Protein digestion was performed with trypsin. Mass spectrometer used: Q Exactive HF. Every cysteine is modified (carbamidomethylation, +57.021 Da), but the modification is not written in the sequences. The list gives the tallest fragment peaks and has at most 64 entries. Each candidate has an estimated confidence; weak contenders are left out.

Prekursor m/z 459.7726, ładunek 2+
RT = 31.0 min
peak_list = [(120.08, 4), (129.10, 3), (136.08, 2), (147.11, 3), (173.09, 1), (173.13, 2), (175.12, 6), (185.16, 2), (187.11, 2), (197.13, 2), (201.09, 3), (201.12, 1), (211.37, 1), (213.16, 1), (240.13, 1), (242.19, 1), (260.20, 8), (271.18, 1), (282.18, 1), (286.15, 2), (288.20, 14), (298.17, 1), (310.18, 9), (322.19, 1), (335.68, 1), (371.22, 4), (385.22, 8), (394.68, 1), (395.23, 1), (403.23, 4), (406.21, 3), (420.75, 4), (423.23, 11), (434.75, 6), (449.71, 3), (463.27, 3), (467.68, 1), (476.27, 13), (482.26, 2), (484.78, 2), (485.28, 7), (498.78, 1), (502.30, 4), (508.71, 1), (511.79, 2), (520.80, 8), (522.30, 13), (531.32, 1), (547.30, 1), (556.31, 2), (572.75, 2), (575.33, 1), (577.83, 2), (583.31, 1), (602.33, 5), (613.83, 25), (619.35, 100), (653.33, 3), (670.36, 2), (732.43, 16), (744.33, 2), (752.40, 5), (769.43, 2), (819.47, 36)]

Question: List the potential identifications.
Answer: VSLPVTFR
Probability: 0.99

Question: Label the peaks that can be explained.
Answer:
immonium F	120.08
internal-SL-CO	173.13
y(1)	175.12
b(2)	187.11
internal-PV	197.13
internal-SL	201.12
b(3)-H2O	282.18
internal-SLP	298.17
y(5)^2	310.18
y(2)	322.19
y(3)-NH3	406.21
y(3)	423.23
y(4)	522.30
y(5)-NH3	602.33
y(5)	619.35
y(7)	819.47

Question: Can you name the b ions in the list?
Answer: b2.